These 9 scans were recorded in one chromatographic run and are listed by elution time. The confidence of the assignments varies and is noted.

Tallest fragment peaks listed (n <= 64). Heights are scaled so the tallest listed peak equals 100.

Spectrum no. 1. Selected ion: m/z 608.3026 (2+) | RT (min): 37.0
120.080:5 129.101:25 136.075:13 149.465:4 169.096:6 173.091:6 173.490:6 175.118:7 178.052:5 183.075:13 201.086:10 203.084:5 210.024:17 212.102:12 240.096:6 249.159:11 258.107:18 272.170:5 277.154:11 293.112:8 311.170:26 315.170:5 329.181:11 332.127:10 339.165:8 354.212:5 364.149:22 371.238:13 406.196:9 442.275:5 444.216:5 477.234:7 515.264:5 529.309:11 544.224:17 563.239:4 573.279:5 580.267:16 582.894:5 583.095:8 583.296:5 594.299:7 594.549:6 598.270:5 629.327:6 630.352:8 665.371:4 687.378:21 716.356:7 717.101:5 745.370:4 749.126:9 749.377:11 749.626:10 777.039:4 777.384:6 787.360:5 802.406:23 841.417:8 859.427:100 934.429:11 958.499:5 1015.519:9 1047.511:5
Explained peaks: 175.118 y1, 371.238 y3, 442.275 y4, 529.309 y5, 630.352 y6, 687.378 y7, 802.406 y8, 859.427 y9, 958.499 y10, 1015.519 y11, 201.086 b2, 258.107 b3, 354.212 y3-NH3, 841.417 y9-H2O, 183.075 b2-H2O, 240.096 b3-H2O, 339.165 b4-H2O, 173.091 a2, 169.096 internal AP
Candidate sequences:
1. EAGVGN[Deamidated]GTSAPVR, probability 0.99
Intensity explained: 42% | Cleavages seen: 10 of 12 | Protein match: m7GpppX diphosphatase (Dcps, Q9DAR7) | Organism: Mus musculus

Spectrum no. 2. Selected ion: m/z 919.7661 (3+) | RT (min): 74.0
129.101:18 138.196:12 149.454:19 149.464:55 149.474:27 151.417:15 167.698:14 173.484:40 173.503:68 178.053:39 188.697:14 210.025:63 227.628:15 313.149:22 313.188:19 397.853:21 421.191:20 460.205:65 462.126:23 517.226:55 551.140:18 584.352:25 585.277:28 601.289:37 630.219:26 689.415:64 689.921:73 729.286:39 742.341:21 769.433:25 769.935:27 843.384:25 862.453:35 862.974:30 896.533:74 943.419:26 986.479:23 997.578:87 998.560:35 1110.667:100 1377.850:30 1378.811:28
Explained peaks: 460.205 y5, 517.226 y6, 742.341 y8, 601.289 b5, 227.628 b4-H2O++, 585.277 b12-NH3++
Candidate sequences:
1. SRVEEPGGTATTQPTAMAATGPQGPGTGE as its M+1 isotope, probability 0.60

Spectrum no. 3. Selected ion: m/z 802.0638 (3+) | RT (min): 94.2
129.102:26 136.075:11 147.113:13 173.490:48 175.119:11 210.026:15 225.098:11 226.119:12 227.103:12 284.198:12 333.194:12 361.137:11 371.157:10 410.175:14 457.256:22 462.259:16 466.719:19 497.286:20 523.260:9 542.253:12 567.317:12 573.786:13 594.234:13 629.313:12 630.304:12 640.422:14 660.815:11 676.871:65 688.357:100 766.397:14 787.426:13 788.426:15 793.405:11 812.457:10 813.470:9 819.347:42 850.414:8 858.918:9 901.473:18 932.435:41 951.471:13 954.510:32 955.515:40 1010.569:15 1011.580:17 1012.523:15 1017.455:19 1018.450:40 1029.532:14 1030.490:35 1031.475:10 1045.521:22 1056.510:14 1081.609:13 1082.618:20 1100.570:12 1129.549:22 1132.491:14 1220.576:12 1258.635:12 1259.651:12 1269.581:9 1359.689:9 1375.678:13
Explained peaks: 147.113 y1, 462.259 y4, 688.357 y6, 787.426 y7, 901.473 y8, 1029.532 y9, 1100.570 y10, 1258.635 y12, 1359.689 y13, 225.098 b2, 594.234 b6, 819.347 b8, 410.175 b8++, 932.435 b9, 466.719 b9++, 1045.521 b10, 523.260 b10++, 573.786 b11++, 1375.678 b14, 858.918 b17++, 1129.549 b22++, 129.102 y1-H2O, 850.414 b17-NH3++, 542.253 internal PESLD
Candidate sequences:
1. SHQN[Ammonia-loss]GSPQLLTGTAQNVPESLDK, probability 0.45
2. SHQ[Ammonia-loss]NGSPQLLTGTAQNVPESLDK, probability 0.25
Too few site-determining ions to place the modification firmly.

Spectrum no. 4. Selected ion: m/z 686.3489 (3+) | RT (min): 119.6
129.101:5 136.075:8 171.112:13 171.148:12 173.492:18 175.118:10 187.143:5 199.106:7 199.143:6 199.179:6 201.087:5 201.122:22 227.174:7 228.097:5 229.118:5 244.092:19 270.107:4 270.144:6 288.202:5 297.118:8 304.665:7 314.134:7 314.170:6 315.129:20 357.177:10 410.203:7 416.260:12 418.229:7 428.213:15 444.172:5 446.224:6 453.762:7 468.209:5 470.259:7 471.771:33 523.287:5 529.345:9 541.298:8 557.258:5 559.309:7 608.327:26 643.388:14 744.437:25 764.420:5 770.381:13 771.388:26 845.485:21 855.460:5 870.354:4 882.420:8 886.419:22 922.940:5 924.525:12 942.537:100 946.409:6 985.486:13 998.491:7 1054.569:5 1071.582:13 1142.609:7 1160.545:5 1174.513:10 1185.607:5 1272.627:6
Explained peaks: 175.118 y1, 608.327 y5, 304.665 y5++, 771.388 y6, 886.419 y7, 985.486 y8, 1185.607 y10, 1272.627 y11, 199.106 b2, 314.134 b3, 468.209 b5-H2O, 171.112 a2, 136.075 immonium Y
Candidate sequences:
1. PTDATVSLSSLVDYPHQAR, probability 0.99
Intensity explained: 21% | Cleavages seen: 9 of 18 | Protein match: Rho GTPase-activating protein 45 (Arhgap45, Q3TBD2) | Organism: Mus musculus

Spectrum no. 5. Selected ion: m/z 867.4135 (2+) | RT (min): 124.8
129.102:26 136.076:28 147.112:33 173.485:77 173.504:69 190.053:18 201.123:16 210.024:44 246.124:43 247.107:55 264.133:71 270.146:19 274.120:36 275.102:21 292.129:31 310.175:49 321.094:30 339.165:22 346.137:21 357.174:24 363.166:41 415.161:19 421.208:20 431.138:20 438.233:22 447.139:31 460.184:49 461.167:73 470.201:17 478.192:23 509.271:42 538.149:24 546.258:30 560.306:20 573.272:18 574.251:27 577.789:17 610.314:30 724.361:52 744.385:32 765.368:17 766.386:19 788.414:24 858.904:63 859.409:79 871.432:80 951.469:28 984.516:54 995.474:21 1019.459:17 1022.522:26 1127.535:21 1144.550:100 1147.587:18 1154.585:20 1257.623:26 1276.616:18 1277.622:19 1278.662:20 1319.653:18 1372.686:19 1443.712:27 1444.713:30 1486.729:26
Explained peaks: none
Candidate sequences: not identified

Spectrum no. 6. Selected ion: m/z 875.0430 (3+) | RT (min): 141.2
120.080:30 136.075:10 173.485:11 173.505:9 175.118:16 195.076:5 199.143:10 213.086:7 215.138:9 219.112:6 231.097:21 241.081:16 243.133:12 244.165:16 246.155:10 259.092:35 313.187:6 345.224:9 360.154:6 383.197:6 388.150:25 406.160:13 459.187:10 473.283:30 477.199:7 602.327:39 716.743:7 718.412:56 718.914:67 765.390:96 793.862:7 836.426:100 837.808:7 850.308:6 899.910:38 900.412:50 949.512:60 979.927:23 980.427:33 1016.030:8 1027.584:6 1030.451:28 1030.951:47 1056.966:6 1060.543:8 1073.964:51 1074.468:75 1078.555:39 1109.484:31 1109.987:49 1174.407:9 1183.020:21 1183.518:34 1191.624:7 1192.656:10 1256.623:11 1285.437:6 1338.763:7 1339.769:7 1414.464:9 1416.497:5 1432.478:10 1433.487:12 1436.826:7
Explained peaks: 175.118 y1, 246.155 y2, 345.224 y3, 473.283 y4, 602.327 y5, 765.390 y6, 383.197 y6++, 836.426 y7, 949.512 y8, 1078.555 y9, 1191.624 y10, 793.862 y13++, 899.910 y15++, 979.927 y16++, 1030.451 y17++, 1073.964 y18++, 1109.484 y19++, 1183.020 y20++, 259.092 b2, 406.160 b3, 477.199 b4, 1432.478 b12, 1060.543 y9-H2O, 241.081 b2-H2O, 388.150 b3-H2O, 459.187 b4-H2O, 1285.437 b11-H2O, 1414.464 b12-H2O, 231.097 a2, 213.086 internal PD, 215.138 internal EI-CO, 219.112 internal FA, 243.133 internal EI, 120.080 immonium F, 136.075 immonium Y, 900.412 y15++ iso1, 980.427 y16++ iso1, 1030.951 y17++ iso1, 1074.468 y18++ iso1, 1109.987 y19++ iso1, 1183.518 y20++ iso1, 1433.487 b12 iso1
Candidate sequences:
1. EEFASTC[Carbamidomethyl]PDDEEIELAYEQVAR with a sodium ion in place of a proton (+21.982 Da) (unlocalised), probability 0.90
Protein match: Chloride intracellular channel protein 1 (Clic1, Q9Z1Q5) | Organism: Mus musculus

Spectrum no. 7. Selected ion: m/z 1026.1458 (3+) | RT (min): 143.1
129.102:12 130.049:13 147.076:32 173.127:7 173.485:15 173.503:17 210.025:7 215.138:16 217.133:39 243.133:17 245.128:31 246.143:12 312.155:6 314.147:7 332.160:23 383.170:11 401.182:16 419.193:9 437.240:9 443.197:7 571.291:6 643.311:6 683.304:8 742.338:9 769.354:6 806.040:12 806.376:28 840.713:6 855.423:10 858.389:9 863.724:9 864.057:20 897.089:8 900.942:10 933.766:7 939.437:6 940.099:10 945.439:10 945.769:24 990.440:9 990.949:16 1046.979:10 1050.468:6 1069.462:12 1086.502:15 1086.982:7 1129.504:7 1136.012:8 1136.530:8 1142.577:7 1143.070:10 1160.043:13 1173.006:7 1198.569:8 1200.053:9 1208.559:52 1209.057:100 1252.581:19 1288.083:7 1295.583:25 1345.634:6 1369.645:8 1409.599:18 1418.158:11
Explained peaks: 147.076 y1, 246.143 y2, 1069.462 y11, 1409.599 y14, 769.354 y15++, 990.440 y19++, 1046.979 y20++, 1160.043 y22++, 1208.559 y23++, 1295.583 y25++, 945.439 y27+++, 243.133 b2, 855.423 b8, 130.049 y1-NH3, 1200.053 y23-NH3++, 643.311 b6-H2O, 215.138 a2, 312.155 internal PDV, 314.147 internal PFS-H2O, 332.160 internal PFS, 419.193 internal PFSS, 437.240 internal PPEL, 443.197 internal PDVM, 571.291 internal PDVMK, 945.769 y27+++ iso1, 990.949 y19++ iso1, 1209.057 y23++ iso1
Candidate sequences:
1. IEPFSSPPELPDVMKPQDSGGSANEQAVQ, carrying a sodium ion in place of a proton (+21.982 Da) at an undetermined site, probability 0.40

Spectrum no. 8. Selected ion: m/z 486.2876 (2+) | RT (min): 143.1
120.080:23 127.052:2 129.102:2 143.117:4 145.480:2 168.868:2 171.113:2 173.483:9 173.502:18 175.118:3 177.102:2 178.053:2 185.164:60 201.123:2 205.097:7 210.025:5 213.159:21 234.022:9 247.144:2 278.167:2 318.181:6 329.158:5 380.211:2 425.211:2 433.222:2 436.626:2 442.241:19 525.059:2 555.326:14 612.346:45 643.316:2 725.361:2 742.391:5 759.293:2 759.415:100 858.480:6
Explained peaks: 175.118 y1, 329.158 y3, 442.241 y4, 555.326 y5, 278.167 y5++, 612.346 y6, 759.415 y7, 380.211 y7++, 858.480 y8, 213.159 b2, 425.211 y4-NH3, 742.391 y7-NH3, 185.164 a2, 143.117 internal GL-CO, 171.113 internal GL, 177.102 internal FG-CO, 205.097 internal FG, 247.144 internal VF, 318.181 internal FGL, 120.080 immonium F
Candidate sequences:
1. LVFGLLN[Ammonia-loss]GR, probability 0.70

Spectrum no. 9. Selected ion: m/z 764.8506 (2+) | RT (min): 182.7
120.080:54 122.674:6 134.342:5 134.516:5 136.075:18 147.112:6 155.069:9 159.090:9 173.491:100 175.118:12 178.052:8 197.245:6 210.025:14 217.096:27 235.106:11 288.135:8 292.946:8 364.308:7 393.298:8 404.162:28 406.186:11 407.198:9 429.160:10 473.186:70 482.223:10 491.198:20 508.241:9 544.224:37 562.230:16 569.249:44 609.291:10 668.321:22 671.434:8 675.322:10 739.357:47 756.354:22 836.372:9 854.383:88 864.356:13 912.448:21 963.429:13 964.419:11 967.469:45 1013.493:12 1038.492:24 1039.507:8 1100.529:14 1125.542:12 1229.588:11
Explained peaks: 175.118 y1, 406.186 y3, 569.249 y4, 668.321 y5, 739.357 y6, 854.383 y7, 967.469 y8, 1038.492 y9, 1125.542 y10, 404.162 b3, 491.198 b4, 562.230 b5, 675.322 b6, 836.372 y7-H2O, 473.186 b4-H2O, 544.224 b5-H2O, 217.096 internal FS-H2O, 235.106 internal FS, 120.080 immonium F, 136.075 immonium Y
Candidate sequences:
1. C[Pyro-carbamidomethyl]IFSAIDAVYC[Carbamidomethyl]AR, probability 0.55

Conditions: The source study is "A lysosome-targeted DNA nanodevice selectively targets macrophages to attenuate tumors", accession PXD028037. This one is from Mus musculus. Digest: trypsin. Note that the data were acquired on Orbitrap Fusion Lumos with HCD fragmentation.